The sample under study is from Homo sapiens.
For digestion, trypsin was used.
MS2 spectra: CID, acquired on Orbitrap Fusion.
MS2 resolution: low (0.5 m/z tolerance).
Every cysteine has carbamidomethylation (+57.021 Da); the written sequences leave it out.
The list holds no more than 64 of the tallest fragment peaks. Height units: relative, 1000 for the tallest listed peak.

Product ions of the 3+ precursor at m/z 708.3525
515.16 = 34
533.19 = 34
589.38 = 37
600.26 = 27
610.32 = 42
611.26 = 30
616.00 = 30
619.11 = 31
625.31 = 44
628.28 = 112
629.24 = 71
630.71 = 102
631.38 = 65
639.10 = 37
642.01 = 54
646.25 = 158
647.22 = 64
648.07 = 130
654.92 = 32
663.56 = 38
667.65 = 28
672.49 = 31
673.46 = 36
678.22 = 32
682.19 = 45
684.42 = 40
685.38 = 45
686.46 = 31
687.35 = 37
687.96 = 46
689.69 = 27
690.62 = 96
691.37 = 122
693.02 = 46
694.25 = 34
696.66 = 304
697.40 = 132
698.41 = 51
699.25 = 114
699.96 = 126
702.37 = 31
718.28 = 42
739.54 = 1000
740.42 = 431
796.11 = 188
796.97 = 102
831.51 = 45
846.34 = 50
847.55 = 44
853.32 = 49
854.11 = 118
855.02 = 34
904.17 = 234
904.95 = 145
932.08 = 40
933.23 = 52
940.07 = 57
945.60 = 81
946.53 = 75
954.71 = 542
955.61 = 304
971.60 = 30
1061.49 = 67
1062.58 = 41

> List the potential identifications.
1) SQTTDIPPCPHGWISLWK, near certain

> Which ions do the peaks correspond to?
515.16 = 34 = ?
533.19 = 34 = ?
589.38 = 37 = ?
600.26 = 27 = ?
610.32 = 42 = ?
611.26 = 30 = ?
616.00 = 30 = ?
619.11 = 31 = ?
625.31 = 44 = ?
628.28 = 112 = b6-H2O+ or y5-H2O+
629.24 = 71 = ?
630.71 = 102 = ?
631.38 = 65 = ?
639.10 = 37 = ?
642.01 = 54 = ?
646.25 = 158 = ?
647.22 = 64 = ?
648.07 = 130 = ?
654.92 = 32 = ?
663.56 = 38 = ?
667.65 = 28 = ?
672.49 = 31 = ?
673.46 = 36 = ?
678.22 = 32 = ?
682.19 = 45 = ?
684.42 = 40 = ?
685.38 = 45 = ?
686.46 = 31 = ?
687.35 = 37 = ?
687.96 = 46 = ?
689.69 = 27 = ?
690.62 = 96 = ?
691.37 = 122 = ?
693.02 = 46 = ?
694.25 = 34 = ?
696.66 = 304 = ?
697.40 = 132 = ?
698.41 = 51 = ?
699.25 = 114 = ?
699.96 = 126 = ?
702.37 = 31 = ?
718.28 = 42 = ?
739.54 = 1000 = y12++ or b13++
740.42 = 431 = ?
796.11 = 188 = y13++ or b14++
796.97 = 102 = ?
831.51 = 45 = ?
846.34 = 50 = ?
847.55 = 44 = ?
853.32 = 49 = ?
854.11 = 118 = ?
855.02 = 34 = ?
904.17 = 234 = y15++
904.95 = 145 = ?
932.08 = 40 = ?
933.23 = 52 = ?
940.07 = 57 = ?
945.60 = 81 = y16-H2O++
946.53 = 75 = ?
954.71 = 542 = y16++
955.61 = 304 = ?
971.60 = 30 = ?
1061.49 = 67 = ?
1062.58 = 41 = ?